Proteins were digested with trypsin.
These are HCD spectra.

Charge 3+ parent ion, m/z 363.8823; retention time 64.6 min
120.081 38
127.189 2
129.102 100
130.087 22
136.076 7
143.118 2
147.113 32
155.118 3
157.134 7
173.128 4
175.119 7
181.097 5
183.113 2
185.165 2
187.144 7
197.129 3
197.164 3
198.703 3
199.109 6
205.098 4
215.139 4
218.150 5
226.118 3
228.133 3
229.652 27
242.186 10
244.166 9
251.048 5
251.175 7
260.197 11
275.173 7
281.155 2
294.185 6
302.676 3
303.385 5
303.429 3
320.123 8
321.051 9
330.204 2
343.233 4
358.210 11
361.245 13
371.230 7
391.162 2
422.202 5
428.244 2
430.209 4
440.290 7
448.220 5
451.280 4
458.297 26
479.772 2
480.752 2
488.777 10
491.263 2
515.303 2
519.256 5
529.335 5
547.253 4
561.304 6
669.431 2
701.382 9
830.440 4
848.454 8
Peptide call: IKFGDAPTLK, 0.99
Mods: none
Calculated monoisotopic mass: 1088.6230 Da
Cleavages seen: 8 of 9
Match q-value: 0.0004
Precursor neutral mass: 1088.625 Da
Residues whose order the peaks leave open: G4-D5
Annotation:
  120.08 imm. F
  129.10 y(1)-H2O
  130.09 y(1)-NH3
  147.11 y(1)
  181.10 PT-H2O internal
  187.14 TL-CO internal
  197.13 TL-H2O internal
  199.11 PT internal
  205.10 FG internal
  215.14 TL internal
  229.65 y(4)++
  242.19 b(2)
  260.20 y(2)
  281.16 b(5)++
  320.12 FGD internal
  343.23 y(3)-H2O
  358.21 precursor-NH3+++
  361.25 y(3)
  391.16 FGDA internal
  440.29 y(4)-H2O
  448.22 KFGD internal
  458.30 y(4)
  479.77 y(9)-H2O++
  488.78 y(9)++
  529.34 y(5)
  561.30 b(5)
  701.38 y(7)
  830.44 b(8)
  848.45 y(8)